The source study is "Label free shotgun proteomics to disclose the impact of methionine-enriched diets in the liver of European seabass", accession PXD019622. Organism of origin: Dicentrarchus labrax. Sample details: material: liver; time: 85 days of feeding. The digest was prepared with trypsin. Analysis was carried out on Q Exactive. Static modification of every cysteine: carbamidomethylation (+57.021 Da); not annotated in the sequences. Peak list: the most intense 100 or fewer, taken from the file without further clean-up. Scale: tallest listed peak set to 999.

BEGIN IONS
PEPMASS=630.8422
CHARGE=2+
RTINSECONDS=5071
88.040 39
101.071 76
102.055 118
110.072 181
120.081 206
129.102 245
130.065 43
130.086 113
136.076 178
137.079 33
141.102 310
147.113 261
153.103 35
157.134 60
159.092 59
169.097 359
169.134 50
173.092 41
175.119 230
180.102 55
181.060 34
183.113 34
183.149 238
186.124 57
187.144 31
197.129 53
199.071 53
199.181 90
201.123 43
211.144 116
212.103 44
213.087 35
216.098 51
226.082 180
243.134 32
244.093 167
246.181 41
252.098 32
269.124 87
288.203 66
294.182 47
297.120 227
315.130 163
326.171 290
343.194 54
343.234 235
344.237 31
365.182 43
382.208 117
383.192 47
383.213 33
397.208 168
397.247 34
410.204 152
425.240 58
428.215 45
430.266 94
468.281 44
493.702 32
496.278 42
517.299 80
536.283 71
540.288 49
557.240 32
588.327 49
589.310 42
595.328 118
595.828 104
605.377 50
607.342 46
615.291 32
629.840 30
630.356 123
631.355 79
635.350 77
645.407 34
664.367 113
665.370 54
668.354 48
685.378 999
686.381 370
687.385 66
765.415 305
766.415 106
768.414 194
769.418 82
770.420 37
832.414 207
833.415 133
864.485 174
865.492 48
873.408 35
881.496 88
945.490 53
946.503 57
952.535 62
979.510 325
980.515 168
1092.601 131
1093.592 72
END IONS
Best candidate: APLDVTFSSPVK 90%
Modifications: none
Monoisotopic mass: 1259.6762 Da
Error: -5.0 ppm
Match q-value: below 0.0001
Measured neutral mass: 1259.670 Da
Residues the ladder does not order: none
Fragment annotation: {"147.11": "y1", "246.18": "y2", "343.23": "y3", "430.27": "y4", "517.30": "y5", "664.37": "y6", "765.42": "y7", "864.49": "y8", "979.51": "y9", "1092.60": "y10", "595.33": "y11 2+", "169.10": "b2", "397.21": "b4", "496.28": "b5", "129.10": "y1-H2O", "130.09": "y1-NH3", "141.10": "a2", "468.28": "a5", "326.17": "PLD internal", "425.24": "PLDV internal", "88.04": "imm. D", "120.08": "imm. F", "344.24": "y3 isotope", "595.83": "y11 2+ isotope", "665.37": "y6 isotope", "766.42": "y7 isotope", "865.49": "y8 isotope", "980.52": "y9 isotope"}